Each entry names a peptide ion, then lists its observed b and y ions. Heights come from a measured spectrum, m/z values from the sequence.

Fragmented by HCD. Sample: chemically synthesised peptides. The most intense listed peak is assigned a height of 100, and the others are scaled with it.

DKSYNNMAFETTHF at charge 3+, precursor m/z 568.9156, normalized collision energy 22
166.084; 2 [b3(2+)]
166.086; 2 [y1]
244.129; 2 [b2]
303.145; 12 [y2]
361.659; 24 [b6(2+)]
391.179; 28 [y6(2+)]
404.193; 3 [y3]
426.698; 3 [y7(2+)]
427.179; 15 [b7(2+)]
462.698; 12 [b8(2+)]
492.218; 3 [y8(2+)]
505.241; 29 [y4]
608.267; 4 [b5]
634.283; 46 [y5]
722.310; 58 [b6]
781.352; 100 [y6]
852.389; 70 [y7]
924.388; 27 [b8]

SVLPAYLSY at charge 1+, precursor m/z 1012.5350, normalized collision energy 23
187.108; 1 [b2]
269.113; 1 [y2]
300.192; 3 [b3]
382.197; 1 [y3]
397.245; 2 [b4]
468.282; 7 [b5]
545.261; 4 [y4]
616.298; 1 [y5]
631.345; 38 [b6]
713.350; 100 [y6]
744.429; 43 [b7]
826.435; 19 [y7]
831.461; 18 [b8]

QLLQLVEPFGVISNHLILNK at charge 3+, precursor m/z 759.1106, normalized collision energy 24
147.113; 9 [y1]
242.150; 63 [b2]
261.156; 17 [y2]
355.234; 50 [b3]
374.240; 17 [y3]
483.293; 11 [b4]
487.324; 7 [y4]
596.377; 10 [b5]
726.422; 100 [y13(2+)]
790.943; 79 [y14(2+)]
840.478; 96 [y15(2+)]
897.020; 78 [y16(2+)]
938.542; 13 [y8]
961.049; 47 [y17(2+)]
1017.591; 53 [y18(2+)]
1051.626; 18 [y9]
1451.837; 9 [y13]

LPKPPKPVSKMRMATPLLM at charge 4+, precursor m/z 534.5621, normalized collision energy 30
150.058; 100 [y1]
211.144; 12 [b2]
263.142; 28 [y2]
331.223; 1 [b6(2+)]
339.239; 13 [b3]
379.750; 1 [b7(2+)]
429.284; 2 [b8(2+)]
472.800; 1 [b9(2+)]
473.279; 1 [y4]
521.307; 1 [b14(3+)]
534.968; 6 [y14(3+)]
536.847; 1 [b10(2+)]
554.990; 31 [b15(3+)]
567.319; 1 [y15(3+)]
587.341; 68 [b16(3+)]
625.035; 55 [b17(3+)]
661.440; 3 [b6]
662.730; 10 [b18(3+)]
689.374; 5 [y12(2+)]
831.981; 23 [b15(2+)]
880.507; 4 [b16(2+)]
937.049; 52 [b17(2+)]

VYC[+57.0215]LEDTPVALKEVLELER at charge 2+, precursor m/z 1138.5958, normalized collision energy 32
175.119; 9 [y1]
263.139; 13 [b2]
304.162; 5 [y2]
417.246; 11 [y3]
423.170; 49 [b3]
536.254; 6 [b4]
546.288; 9 [y4]
600.353; 2 [y10(2+)]
659.372; 10 [y5]
665.296; 5 [b5]
698.414; 20 [y12(2+)]
748.938; 20 [y13(2+)]
758.441; 10 [y6]
780.323; 7 [b6]
806.451; 6 [y14(2+)]
870.973; 6 [y15(2+)]
881.371; 7 [b7]
887.483; 16 [y7]
927.515; 7 [y16(2+)]
1007.530; 19 [y17(2+)]
1015.578; 21 [y8]
1089.062; 7 [y18(2+)]
1128.662; 19 [y9]
1148.529; 2 [b10]
1199.699; 24 [y10]
1298.768; 7 [y11]
1395.821; 100 [y12]
1496.868; 24 [y13]
1518.751; 2 [b13]
1611.895; 22 [y14]
1740.938; 15 [y15]
1854.022; 5 [y16]

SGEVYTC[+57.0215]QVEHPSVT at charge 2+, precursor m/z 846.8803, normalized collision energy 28
110.071; 1 [imm. H]
120.066; 1 [y1]
145.061; 15 [b2]
219.134; 2 [y2]
274.103; 100 [b3]
306.166; 1 [y3]
373.172; 39 [b4]
403.219; 23 [y4]
528.743; 2 [y9(2+)]
536.235; 11 [b5]
540.278; 16 [y5]
579.266; 3 [y10(2+)]
637.283; 6 [b6]
645.775; 1 [b11(2+)]
660.798; 5 [y11(2+)]
669.320; 12 [y6]
710.332; 3 [y12(2+)]
737.817; 1 [b13(2+)]
768.389; 12 [y7]
787.351; 1 [b14(2+)]
797.313; 2 [b7]
896.447; 8 [y8]
925.372; 3 [b8]
1024.440; 3 [b9]
1056.478; 25 [y9]
1153.483; 2 [b10]
1157.526; 45 [y10]
1290.542; 4 [b11]
1320.589; 46 [y11]
1419.657; 4 [y12]
1474.627; 1 [b13]

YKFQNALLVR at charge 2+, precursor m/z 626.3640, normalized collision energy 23
175.119; 13 [y1]
274.187; 7 [y2]
292.166; 64 [b2]
387.271; 10 [y3]
439.234; 15 [b3]
480.785; 5 [y8(2+)]
500.355; 8 [y4]
544.832; 33 [y9(2+)]
567.293; 4 [b4]
571.393; 8 [y5]
681.336; 2 [b5]
685.436; 19 [y6]
752.373; 2 [b6]
813.494; 24 [y7]
865.457; 4 [b7]
960.562; 100 [y8]
978.541; 4 [b8]
1077.609; 6 [b9]

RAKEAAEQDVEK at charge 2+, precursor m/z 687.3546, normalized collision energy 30
147.113; 46 [y1]
276.155; 64 [y2]
375.224; 49 [y3]
490.251; 13 [y4]
500.246; 100 [b9(2+)]
549.781; 30 [b10(2+)]
614.302; 50 [b11(2+)]
756.400; 18 [b7]
884.458; 21 [b8]
889.426; 13 [y8]
999.485; 84 [b9]
1098.554; 46 [b10]
1227.596; 34 [b11]

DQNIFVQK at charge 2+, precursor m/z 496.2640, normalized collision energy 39
147.113; 45 [y1]
244.093; 100 [b2]
261.158; 22 [y4(2+)]
275.171; 63 [y2]
358.136; 35 [b3]
374.240; 60 [y3]
471.220; 5 [b4]
521.308; 60 [y4]
634.392; 15 [y5]
717.357; 1 [b6]
748.435; 14 [y6]